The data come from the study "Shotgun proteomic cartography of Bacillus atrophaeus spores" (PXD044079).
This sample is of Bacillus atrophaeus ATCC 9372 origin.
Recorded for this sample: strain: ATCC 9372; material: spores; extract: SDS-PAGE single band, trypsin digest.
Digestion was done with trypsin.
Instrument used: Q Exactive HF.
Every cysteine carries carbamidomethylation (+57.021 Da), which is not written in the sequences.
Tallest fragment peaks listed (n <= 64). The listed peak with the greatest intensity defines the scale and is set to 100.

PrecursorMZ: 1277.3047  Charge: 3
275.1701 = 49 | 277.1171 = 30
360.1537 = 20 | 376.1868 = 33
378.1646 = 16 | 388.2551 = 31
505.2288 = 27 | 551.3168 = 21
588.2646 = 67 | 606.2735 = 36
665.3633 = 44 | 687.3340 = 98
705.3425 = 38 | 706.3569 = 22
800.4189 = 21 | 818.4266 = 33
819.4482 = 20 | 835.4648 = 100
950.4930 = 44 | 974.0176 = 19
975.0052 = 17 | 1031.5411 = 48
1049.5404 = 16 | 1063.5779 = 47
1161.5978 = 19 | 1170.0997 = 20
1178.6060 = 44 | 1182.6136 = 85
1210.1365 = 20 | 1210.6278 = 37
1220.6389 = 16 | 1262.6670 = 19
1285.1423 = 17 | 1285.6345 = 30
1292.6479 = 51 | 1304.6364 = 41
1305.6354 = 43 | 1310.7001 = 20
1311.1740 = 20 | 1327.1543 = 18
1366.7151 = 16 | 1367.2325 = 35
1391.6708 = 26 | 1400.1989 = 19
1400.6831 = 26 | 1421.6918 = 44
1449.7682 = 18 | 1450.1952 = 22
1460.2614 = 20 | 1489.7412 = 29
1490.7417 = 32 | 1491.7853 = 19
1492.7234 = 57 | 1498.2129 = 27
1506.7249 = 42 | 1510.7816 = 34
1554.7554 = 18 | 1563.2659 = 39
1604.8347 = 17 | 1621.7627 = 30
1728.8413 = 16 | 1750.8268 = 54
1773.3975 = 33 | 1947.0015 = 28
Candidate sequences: {"DLFETVLNVETPKHELTIEEAENDLDGLNYLAGK": "99%"}
Theoretical neutral mass: 3828.8945 Da; Precursor mass error: -0.6 ppm; Share of listed intensity explained: 64%; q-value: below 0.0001; Species: Bacillus atrophaeus
Peak assignments:
275.1701 = 49 [y3] | 277.1171 = 30 [FE internal]
360.1537 = 20 [FET-H2O internal] | 376.1868 = 33 [b3]
378.1646 = 16 [FET internal] | 388.2551 = 31 [y4]
505.2288 = 27 [b4] | 551.3168 = 21 [y5]
588.2646 = 67 [b5-H2O] | 606.2735 = 36 [b5]
665.3633 = 44 [y6] | 687.3340 = 98 [b6-H2O]
705.3425 = 38 [b6] | 706.3569 = 22 [unknown]
800.4189 = 21 [b7-H2O] | 818.4266 = 33 [b7]
819.4482 = 20 [unknown] | 835.4648 = 100 [y8]
950.4930 = 44 [y9] | 974.0176 = 19 [unknown]
975.0052 = 17 [b17-H2O++] | 1031.5411 = 48 [b9]
1049.5404 = 16 [unknown] | 1063.5779 = 47 [y10]
1161.5978 = 19 [unknown] | 1170.0997 = 20 [unknown]
1178.6060 = 44 [y11] | 1182.6136 = 85 [unknown]
1210.1365 = 20 [unknown] | 1210.6278 = 37 [unknown]
1220.6389 = 16 [unknown] | 1262.6670 = 19 [unknown]
1285.1423 = 17 [y23++] | 1285.6345 = 30 [y23++ isotope]
1292.6479 = 51 [y12] | 1304.6364 = 41 [unknown]
1305.6354 = 43 [unknown] | 1310.7001 = 20 [unknown]
1311.1740 = 20 [unknown] | 1327.1543 = 18 [y24-NH3++]
1366.7151 = 16 [unknown] | 1367.2325 = 35 [unknown]
1391.6708 = 26 [y25-NH3++] | 1400.1989 = 19 [y25++]
1400.6831 = 26 [unknown] | 1421.6918 = 44 [y13]
1449.7682 = 18 [unknown] | 1450.1952 = 22 [unknown]
1460.2614 = 20 [unknown] | 1489.7412 = 29 [unknown]
1490.7417 = 32 [unknown] | 1491.7853 = 19 [unknown]
1492.7234 = 57 [y14] | 1498.2129 = 27 [b26++]
1506.7249 = 42 [y27++] | 1510.7816 = 34 [unknown]
1554.7554 = 18 [y28-NH3++] | 1563.2659 = 39 [y28++]
1604.8347 = 17 [unknown] | 1621.7627 = 30 [y15]
1728.8413 = 16 [unknown] | 1750.8268 = 54 [y16]
1773.3975 = 33 [unknown] | 1947.0015 = 28 [unknown]